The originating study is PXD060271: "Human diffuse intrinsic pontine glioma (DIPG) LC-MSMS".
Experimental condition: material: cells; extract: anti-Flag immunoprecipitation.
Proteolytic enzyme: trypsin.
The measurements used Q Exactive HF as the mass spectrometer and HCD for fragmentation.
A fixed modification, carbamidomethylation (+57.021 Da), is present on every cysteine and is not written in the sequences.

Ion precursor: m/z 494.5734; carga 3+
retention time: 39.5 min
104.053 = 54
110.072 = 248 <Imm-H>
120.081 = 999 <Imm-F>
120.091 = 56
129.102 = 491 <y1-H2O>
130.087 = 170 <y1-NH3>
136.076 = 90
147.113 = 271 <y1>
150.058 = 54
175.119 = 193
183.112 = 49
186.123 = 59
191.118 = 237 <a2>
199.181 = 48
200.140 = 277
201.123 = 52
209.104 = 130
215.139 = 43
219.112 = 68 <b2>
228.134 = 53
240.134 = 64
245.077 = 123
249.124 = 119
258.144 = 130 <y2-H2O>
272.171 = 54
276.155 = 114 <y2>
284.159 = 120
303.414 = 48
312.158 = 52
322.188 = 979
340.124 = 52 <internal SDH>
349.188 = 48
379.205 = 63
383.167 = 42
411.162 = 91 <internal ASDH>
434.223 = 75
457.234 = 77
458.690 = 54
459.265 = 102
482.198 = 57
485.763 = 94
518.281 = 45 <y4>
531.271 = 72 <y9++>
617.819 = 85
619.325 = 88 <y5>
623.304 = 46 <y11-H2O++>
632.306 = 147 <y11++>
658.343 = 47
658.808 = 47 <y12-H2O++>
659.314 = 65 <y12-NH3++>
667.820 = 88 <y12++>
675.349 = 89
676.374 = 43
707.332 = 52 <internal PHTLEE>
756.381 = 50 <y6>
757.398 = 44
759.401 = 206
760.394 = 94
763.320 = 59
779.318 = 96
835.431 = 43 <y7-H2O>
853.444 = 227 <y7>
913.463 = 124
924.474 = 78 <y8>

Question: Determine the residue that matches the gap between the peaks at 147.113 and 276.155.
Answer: Between the peaks lies a gap of 129.042, matching glutamate (E), for which the residue mass is 129.043.

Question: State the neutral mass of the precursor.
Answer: 1480.698 Da. Working: subtract the proton mass 1.00728 from the m/z, then multiply by 3.

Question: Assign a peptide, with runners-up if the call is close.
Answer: FASDHAPHTLEEK - 99%